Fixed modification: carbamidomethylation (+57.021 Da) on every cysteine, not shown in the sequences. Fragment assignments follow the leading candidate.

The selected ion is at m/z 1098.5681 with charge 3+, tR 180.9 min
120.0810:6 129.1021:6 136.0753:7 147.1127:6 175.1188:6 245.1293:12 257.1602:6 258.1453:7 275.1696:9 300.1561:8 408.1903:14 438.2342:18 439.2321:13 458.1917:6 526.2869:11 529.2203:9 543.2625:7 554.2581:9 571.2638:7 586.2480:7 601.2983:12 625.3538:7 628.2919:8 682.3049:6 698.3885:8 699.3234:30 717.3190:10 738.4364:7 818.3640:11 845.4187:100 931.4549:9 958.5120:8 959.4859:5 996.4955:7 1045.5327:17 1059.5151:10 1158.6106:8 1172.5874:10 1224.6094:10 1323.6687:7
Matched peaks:
ion	m/z
y1	147.1127
y2	275.1696
y3	438.2342
y4	601.2983
y6	845.4187
y7	958.5120
y8	1045.5327
y9	1158.6106
b3	300.1561
b6	628.2919
b7	699.3234
b10	996.4955
b12	1224.6094
b13	1323.6687
y1-H2O	129.1021
y2-H2O	257.1602
y2-NH3	258.1453
b7-NH3	682.3049
int. PF	245.1293
int. PFY	408.1903
int. PSIID	526.2869
int. PSIIDV	625.3538
F immonium	120.0810
Y immonium	136.0753
Assignment: IGEEQAAPSIIDVIIEGSGQQISIPFYYQK, 90%
Modified residues: none
Molecular formula: C150H233N35O48
Precursor mass error: -1.3 ppm
Share of listed intensity explained: 71%
Protein: Laminin subunit gamma-1 (DPMN_151643, A0A9D4FFQ9)
Residues: 453-482
Precursor neutral mass: 3292.682 Da
Residues whose order the peaks leave open: I1-E3, E4-A6, P8-I10, I11-D12, I14-Q21, P25-F26

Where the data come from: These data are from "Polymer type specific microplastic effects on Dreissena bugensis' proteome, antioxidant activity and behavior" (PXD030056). The origin of the sample is Dreissena rostriformis bugensis. Sample details: material: digestive gland. Cleaved with trypsin. The instrument used was Q Exactive HF-X.